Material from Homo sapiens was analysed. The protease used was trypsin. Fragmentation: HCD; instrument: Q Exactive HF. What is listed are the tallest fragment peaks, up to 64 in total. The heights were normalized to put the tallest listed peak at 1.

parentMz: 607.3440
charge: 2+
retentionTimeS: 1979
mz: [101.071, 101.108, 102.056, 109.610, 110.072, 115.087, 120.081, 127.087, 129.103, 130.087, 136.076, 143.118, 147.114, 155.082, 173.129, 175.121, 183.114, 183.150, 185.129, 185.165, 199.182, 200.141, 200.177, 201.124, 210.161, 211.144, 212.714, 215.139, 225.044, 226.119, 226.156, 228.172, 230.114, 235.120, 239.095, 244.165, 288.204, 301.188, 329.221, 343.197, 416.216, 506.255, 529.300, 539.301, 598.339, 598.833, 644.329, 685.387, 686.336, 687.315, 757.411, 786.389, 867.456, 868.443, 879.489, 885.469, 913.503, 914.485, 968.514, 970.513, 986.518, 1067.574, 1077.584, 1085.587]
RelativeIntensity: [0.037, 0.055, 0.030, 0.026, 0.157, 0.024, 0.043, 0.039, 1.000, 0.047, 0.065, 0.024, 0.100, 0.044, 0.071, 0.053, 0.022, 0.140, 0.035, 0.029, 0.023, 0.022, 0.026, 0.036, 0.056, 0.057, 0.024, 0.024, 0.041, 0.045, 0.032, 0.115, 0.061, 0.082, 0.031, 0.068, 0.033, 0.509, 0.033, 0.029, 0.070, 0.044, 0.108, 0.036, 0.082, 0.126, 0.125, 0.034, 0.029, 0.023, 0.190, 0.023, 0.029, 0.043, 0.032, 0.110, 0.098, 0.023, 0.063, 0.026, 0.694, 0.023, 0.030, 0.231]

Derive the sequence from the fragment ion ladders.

Precursor m/z 607.3440, charge 2+, neutral mass 1212.673 Da.

With water plus a proton (19.018) as the starting point, the y ladder from the C-terminus reads:
y1 147.114: +128.096 = K
y2 244.165: +97.051 = P
y3 301.188: +57.023 = G
y4 416.216: +115.028 = D
y5 529.300: +113.084 = L/I
y6 644.329: +115.029 = D
y7 757.411: +113.082 = L/I
y8 885.469: +128.058 = Q
y9 986.518: +101.049 = T
y10 1085.587: +99.069 = V
Taking the last y ion from MH+ leaves 128.09 = K

b series, N-terminal residue first, counted from a proton (1.007):
b2 228.172: +227.165 = a gap that may be K + V (this step gives no order)
b3 329.221: +101.049 = T
b 685.387: +356.166 = a stretch that the mass alone does not identify
b 913.503: +228.116 = a gap that may be D + L/I, or E + V (this step gives no order)
b 970.513: +57.010 = G
b 1067.574: +97.061 = P
From the end of the b ladder to the whole peptide (MH+, less water): 128.10 = K

Calculated mass 1212.671 Da; matched peptide KVTQLDLDGPK. The mass differences alone cannot distinguish L from I.

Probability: 0.99
Annotation:
* 101.07 = immonium Q
* 101.11 = a1+
* 127.09 = int GP-CO
* 129.10 = y1-H2O+
* 130.09 = y1-NH3+
* 147.11 = y1+
* 155.08 = int GP
* 173.13 = int VT-CO
* 183.11 = int VT-H2O
* 200.18 = a2+
* 201.12 = int VT
* 210.16 = b2-H2O+
* 211.14 = b2-NH3+
* 226.16 = y2-H2O+
* 228.17 = b2+
* 230.11 = int TQ
* 244.17 = y2+
* 301.19 = y3+
* 329.22 = b3+
* 343.20 = b6++
* 416.22 = y4+
* 529.30 = y5+
* 598.34 = prec-H2O++
* 598.83 = prec-NH3++
* 644.33 = y6+
* 685.39 = b6+
* 757.41 = y7+
* 867.46 = y8-H2O+
* 868.44 = y8-NH3+
* 885.47 = y8+
* 913.50 = b8+
* 968.51 = y9-H2O+
* 970.51 = b9+
* 986.52 = y9+
* 1067.57 = b10+
* 1085.59 = y10+